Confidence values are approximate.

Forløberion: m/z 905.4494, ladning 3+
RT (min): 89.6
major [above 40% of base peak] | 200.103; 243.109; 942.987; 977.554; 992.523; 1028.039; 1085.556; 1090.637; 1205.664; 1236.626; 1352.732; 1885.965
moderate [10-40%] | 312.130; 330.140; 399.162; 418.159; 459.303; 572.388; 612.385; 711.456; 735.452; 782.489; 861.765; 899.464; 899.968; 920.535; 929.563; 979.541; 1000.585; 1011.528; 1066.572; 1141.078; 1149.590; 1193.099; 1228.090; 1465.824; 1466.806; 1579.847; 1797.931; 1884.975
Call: [+43.0058]-AQSSQDAVSSMNLFDLGGQYLRVGK
Confidence: 99%
Not ruled out: none close
PTMs: carbamylation on the N-terminus | Chemical formula: C115H184N34O40S | Mass error: +4.9 ppm | Stretches of unproven order: A1-Q2, S10-M11, G18-Q19, R22-K25
Matched peaks: 942.987 is y17²⁺ | 977.554 is y9 | 1090.637 is y10 | 1352.732 is y12 | 1205.664 is y11 | 243.109 is b2 | 1085.556 is y20²⁺ | 992.523 is y18²⁺ | 1236.626 is y23²⁺ | 1028.039 is y19²⁺ | 1885.965 is y17+i | 1579.847 is y14 | 399.162 is b4-H2O | 1193.099 is y22²⁺ | 735.452 is y6 | 920.535 is y8 | 1141.078 is y21-NH3²⁺ | 899.968 is y16²⁺+i | 459.303 is y4 | 1884.975 is y17 | 1149.590 is y21²⁺ | 312.130 is b3-H2O | 330.140 is b3 | 1465.824 is y13 | 1228.090 is y23-NH3²⁺ | 899.464 is y16²⁺ | 418.159 is internal SSQD | 572.388 is y5 | 1797.931 is y16

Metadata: In terms of species, the sample is from Homo sapiens. The proteins had been digested by trypsin. Fragmentation by HCD.